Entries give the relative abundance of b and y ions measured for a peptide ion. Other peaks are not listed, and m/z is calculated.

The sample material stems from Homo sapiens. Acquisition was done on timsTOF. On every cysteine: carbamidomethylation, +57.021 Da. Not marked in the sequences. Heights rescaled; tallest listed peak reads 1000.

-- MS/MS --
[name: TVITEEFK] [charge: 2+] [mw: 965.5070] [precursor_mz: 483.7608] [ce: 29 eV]
#mass/charge Int. Annotation
294.181 251 y2
314.207 129 b3
423.224 229 y3
552.266 103 y4
653.314 174 y5
766.398 1000 y6
865.467 349 y7

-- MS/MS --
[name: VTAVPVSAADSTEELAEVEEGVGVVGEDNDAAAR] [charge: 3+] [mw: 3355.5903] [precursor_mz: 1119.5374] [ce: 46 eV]
#mass/charge Int. Annotation
272.160 379 b3
317.193 453 y3
371.229 428 b4
468.282 350 b5
503.257 266 y5
509.233 330 y10++
567.350 507 b6
654.382 167 b7
665.323 1000 y14++
725.419 167 b8
732.327 493 y7
796.456 133 b9
861.370 276 y8
911.483 355 b10
918.391 276 y9
1017.460 207 y10
1099.563 315 b12
1173.549 335 y12
1228.606 167 b13
1272.618 227 y13
1329.639 182 y14
1458.682 202 y15
1493.692 571 y30++

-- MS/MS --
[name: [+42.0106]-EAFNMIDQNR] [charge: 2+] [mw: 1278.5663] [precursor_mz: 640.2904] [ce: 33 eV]
#mass/charge Int. Annotation
243.098 506 b2
390.166 459 b3
417.220 459 y3
504.209 407 b4
532.247 413 y4
635.249 244 b5
645.331 1000 y5
776.372 378 y6
863.360 238 b7
890.415 372 y7
1037.483 582 y8

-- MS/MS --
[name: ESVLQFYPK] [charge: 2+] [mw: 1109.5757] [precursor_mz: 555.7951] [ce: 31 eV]
#mass/charge Int. Annotation
244.166 527 y2
407.229 1000 y3
429.234 395 b4
554.297 838 y4
682.356 712 y5
704.361 677 b6
795.440 880 y6
867.425 503 b7
894.508 293 y7
964.477 299 b8
981.540 473 y8

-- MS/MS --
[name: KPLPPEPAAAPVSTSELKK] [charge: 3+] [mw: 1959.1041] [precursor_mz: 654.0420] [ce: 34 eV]
#mass/charge Int. Annotation
226.155 343 b2
267.176 318 b5++
339.239 89 b3
380.224 92 b7++
388.292 287 y3
396.727 235 y7++
415.742 159 b8++
436.292 440 b4
451.261 232 b9++
486.779 1000 b10++
494.787 562 y9++
517.334 183 y4
530.306 367 y10++
533.345 141 b5
535.306 343 b11++
565.824 336 y11++
584.840 272 b12++
604.366 514 y5
649.869 327 y13++
662.387 566 b6
705.414 572 y6
759.440 141 b7
762.917 376 y15++
792.446 113 y7
811.443 456 y16++
830.477 165 b8
843.459 76 b17++
891.515 229 y8
901.514 229 b9
916.512 358 y18++
972.551 477 b10
988.567 529 y9
1059.604 318 y10
1130.642 141 y11
1168.672 147 b12
1298.731 128 y13

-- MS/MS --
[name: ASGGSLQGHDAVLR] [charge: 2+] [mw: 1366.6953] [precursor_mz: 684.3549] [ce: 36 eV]
#mass/charge Int. Annotation
288.203 633 y2
360.151 789 b5
458.309 750 y4
473.235 602 b6
573.336 977 y5
601.294 1000 b7
658.315 438 b8
710.394 227 y6
767.416 406 y7
795.374 273 b9
895.474 703 y8
910.401 422 b10
981.438 297 b11
1008.559 555 y9
1080.507 633 b12
1095.591 398 y10
1152.612 398 y11
1193.591 242 b13
1209.633 555 y12

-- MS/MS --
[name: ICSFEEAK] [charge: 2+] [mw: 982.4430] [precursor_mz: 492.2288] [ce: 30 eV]
#mass/charge Int. Annotation
274.122 151 b2
347.193 99 y3
476.235 253 y4
623.304 208 y5
637.265 117 b5
710.336 1000 y6
870.366 59 y7

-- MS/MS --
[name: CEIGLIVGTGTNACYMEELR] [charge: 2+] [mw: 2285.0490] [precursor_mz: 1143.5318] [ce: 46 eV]
#mass/charge Int. Annotation
288.203 524 y2
403.165 204 b3
417.246 585 y3
460.186 483 b4
546.288 286 y4
573.270 1000 b5
677.329 218 y5
686.354 395 b6
785.423 388 b7
840.392 646 y6
842.444 497 b8
943.492 653 b9
1000.513 428 b10
1071.460 265 y8
1286.550 259 y10
1286.641 633 b13
1444.620 313 y12
1501.641 469 y13
1600.709 224 y14

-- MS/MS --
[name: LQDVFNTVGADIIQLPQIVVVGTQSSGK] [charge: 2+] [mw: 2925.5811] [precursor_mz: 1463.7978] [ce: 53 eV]
#mass/charge Int. Annotation
378.198 945 y4
607.305 901 y6
664.326 494 y7
763.394 857 y8
818.404 648 b7
1045.531 1000 b10
1273.642 583 b12
1299.727 571 y13
1627.869 363 b15

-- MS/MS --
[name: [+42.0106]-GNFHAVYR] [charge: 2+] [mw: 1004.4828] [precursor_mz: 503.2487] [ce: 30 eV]
#mass/charge Int. Annotation
214.082 167 b2
338.182 129 y2
361.151 130 b3
437.251 353 y3
498.210 132 b4
508.288 1000 y4
569.247 150 b5
645.347 378 y5
668.315 48 b6
792.415 219 y6
831.378 83 b7
906.458 101 y7

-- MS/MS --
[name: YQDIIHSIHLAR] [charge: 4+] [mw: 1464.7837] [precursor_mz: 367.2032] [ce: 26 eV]
#mass/charge Int. Annotation
246.156 672 y2
292.129 321 b2
359.240 746 y3
407.156 515 b3
417.241 657 y7++
496.299 448 y4
609.383 1000 y5
696.415 702 y6

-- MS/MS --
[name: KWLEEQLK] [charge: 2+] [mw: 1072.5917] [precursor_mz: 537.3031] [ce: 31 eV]
#mass/charge Int. Annotation
260.197 796 y2
388.255 602 y3
517.298 269 y4
557.308 417 b4
646.341 481 y5
686.351 231 b5
759.425 625 y6
814.409 417 b6
927.493 255 b7
945.504 1000 y7

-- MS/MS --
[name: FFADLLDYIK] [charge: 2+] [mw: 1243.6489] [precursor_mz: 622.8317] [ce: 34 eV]
#mass/charge Int. Annotation
260.197 151 y2
295.144 202 b2
366.181 71 b3
423.260 334 y3
481.208 116 b4
538.287 344 y4
594.292 37 b5
651.371 58 y5
707.376 36 b6
764.455 337 y6
822.403 42 b7
879.482 538 y7
950.519 1000 y8
985.467 79 b8
1097.588 251 y9
1098.551 40 b9